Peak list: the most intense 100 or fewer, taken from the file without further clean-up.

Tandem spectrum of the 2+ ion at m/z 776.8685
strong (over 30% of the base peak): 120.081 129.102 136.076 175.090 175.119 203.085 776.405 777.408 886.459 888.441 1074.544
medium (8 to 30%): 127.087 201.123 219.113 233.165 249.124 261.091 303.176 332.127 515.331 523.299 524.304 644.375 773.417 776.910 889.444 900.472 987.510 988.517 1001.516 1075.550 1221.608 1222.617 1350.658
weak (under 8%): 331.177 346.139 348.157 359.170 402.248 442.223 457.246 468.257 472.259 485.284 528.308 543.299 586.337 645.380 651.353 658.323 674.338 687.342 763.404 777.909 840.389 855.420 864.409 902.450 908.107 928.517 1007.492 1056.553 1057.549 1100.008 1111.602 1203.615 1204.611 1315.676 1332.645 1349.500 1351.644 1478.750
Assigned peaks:
| m/z | ion |
|---|---|
| 120.08 | immonium F |
| 175.09 | a2 |
| 175.12 | y1 |
| 203.09 | b2 |
| 261.09 | int(ME) |
| 303.18 | y2 |
| 332.13 | b3 |
| 402.25 | y3 |
| 515.33 | y4 |
| 644.38 | y5 |
| 645.38 | y5 iso1 |
| 773.42 | y6 |
| 888.44 | y7 |
| 889.44 | y7 iso1 |
| 987.51 | y8 |
| 988.52 | y8 iso1 |
| 1074.54 | y9 |
| 1075.55 | y9 iso1 |
| 1203.62 | y10-H2O |
| 1221.61 | y10 |
| 1222.62 | y10 iso1 |
| 1332.65 | y11-H2O |
| 1350.66 | y11 |
Candidates:
  AMEFSVDEELVQR, 99%
Error: -0.9 ppm | Share of listed intensity explained: 44% | Bonds covered: 11 of 12 | Source protein: E3 ubiquitin-protein ligase SHPRH (Shprh, Q7TPQ3) | Organism: Mus musculus

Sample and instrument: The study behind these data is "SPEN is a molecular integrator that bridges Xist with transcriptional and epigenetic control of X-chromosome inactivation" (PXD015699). The sample originates from Mus musculus. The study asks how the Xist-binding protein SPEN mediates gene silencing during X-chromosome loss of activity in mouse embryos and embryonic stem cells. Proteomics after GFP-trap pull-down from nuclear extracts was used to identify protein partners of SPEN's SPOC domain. Sample details: material: nuclear extract; extract: GFP-trap immunoprecipitate. For digestion, trypsin was used. Setup: Q Exactive HF-X, HCD.